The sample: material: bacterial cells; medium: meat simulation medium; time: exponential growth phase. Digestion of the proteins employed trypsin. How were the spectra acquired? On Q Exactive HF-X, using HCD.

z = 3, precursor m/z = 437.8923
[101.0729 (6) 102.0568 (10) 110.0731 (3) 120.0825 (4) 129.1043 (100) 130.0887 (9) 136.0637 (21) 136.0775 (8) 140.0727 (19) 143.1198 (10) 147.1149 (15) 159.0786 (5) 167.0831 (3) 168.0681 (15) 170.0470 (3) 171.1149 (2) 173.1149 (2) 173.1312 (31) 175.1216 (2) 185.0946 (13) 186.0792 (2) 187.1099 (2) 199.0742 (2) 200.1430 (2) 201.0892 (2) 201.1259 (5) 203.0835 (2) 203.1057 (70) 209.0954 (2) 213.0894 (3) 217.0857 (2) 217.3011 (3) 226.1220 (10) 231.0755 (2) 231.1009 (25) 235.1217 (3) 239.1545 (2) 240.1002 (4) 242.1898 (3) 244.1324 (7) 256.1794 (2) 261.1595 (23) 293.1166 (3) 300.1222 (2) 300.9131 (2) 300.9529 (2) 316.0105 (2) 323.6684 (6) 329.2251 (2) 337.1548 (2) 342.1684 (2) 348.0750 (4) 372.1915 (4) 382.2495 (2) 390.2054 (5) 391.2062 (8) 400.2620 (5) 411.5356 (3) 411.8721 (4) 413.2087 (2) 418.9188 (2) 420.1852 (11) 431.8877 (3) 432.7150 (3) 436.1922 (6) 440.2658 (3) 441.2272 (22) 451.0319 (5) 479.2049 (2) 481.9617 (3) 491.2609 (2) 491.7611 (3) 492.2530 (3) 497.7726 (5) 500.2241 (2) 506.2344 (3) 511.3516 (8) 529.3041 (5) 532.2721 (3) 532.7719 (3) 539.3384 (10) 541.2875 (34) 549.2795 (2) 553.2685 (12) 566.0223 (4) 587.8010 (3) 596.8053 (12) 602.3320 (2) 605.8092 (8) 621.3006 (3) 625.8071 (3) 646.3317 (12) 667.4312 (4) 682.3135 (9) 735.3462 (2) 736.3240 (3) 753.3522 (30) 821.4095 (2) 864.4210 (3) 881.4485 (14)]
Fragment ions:
- imm(E), 102.06
- y1-H2O, 129.10
- y1-NH3, 130.09
- imm(Y), 136.08
- y1, 147.11
- int(SL-CO), 173.13
- int(ES-H2O), 199.07
- int(KA), 200.14
- int(AE), 201.09
- int(SL), 201.13
- a2, 203.11
- b2-H2O, 213.09
- int(ES), 217.09
- b2, 231.10
- int(LK), 242.19
- y2-NH3, 244.13
- y2, 261.16
- int(EY), 293.12
- b3-H2O, 300.12
- int(SLK), 329.23
- y3-H2O, 372.19
- y3, 390.21
- int(SLKA), 400.26
- b4-H2O, 413.21
- precursor-H2O 3+, 431.89
- y7-NH3 2+, 432.72
- y7 2+, 441.23
- int(KAEY), 492.25
- y8 2+, 497.77
- y9-NH3 2+, 532.77
- y9 2+, 541.29
- y4, 553.27
- y10-H2O 2+, 596.81
- y10 2+, 605.81
- y5, 682.31
- y6-H2O, 735.35
- y6-NH3, 736.32
- y6, 753.35
- y7-NH3, 864.42
- y7, 881.45
Best candidate: TESLKAEYENK
Match confidence: very strong
Mods: none
Monoisotopic mass: 1310.6354 Da
Bonds covered: 10 of 10
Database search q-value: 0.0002
Precursor neutral mass: 1310.655 Da
Stretches of unproven order: none